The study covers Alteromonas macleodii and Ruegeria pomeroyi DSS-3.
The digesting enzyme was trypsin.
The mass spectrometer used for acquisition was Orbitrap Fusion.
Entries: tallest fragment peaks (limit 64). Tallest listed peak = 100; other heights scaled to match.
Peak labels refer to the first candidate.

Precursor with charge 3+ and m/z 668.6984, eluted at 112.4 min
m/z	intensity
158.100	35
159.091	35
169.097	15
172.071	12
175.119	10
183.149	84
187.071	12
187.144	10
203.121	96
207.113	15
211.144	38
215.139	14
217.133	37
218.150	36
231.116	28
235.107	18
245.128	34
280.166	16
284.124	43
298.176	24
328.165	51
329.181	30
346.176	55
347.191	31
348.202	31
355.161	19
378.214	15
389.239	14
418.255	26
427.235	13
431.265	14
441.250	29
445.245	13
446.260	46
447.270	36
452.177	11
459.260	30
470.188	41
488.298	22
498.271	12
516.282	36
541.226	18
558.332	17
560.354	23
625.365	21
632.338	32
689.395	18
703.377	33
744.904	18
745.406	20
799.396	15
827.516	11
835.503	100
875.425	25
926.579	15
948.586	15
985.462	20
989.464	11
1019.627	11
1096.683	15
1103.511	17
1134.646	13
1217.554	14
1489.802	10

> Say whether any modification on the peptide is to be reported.
No, nothing to report.

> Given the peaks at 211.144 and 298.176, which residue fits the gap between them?
Difference 87.032, in line with serine (S) (residue mass 87.032).

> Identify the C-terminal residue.
Residue: lysine (K).

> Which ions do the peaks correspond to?
389.239 = y3 +IEK; 625.365 = y5 +HV; 835.503 = y7 +PL; 418.255 = y7++; 948.586 = y8 +L; 1019.627 = y9 +A; 1134.646 = y10 +D; 744.904 = y14++; 211.144 = b2 +PL; 298.176 = b3 +S; 445.245 = b4 +F; 516.282 = b5 +A; 799.396 = b8 +PAD; 985.462 = b10 +AD; 280.166 = b3-H2O; 427.235 = b4-H2O; 498.271 = b5-H2O; 183.149 = a2; 284.124 = int(PAD); 348.202 = int(PLH); 355.161 = int(APAD); 447.270 = int(PLHV); 470.188 = int(PADAD); 541.226 = int(PADADA); 560.354 = int(PLHVI); 689.395 = int(PLHVIE); 745.406 = y14++ 13C

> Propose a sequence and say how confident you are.
PLSFAPADADALPLHVIEK - 99%
Likely also present: MVPFTIVNGGNGDAWVEAK, 3+, precursor 669.00. Ions: 218.150 = y2; 231.116 = b2; 347.191 = y3; 446.260 = y4; 632.338 = y5; 703.377 = y6; 875.425 = y8; 989.464 = y9; 1103.511 = y11; 1217.554 = y12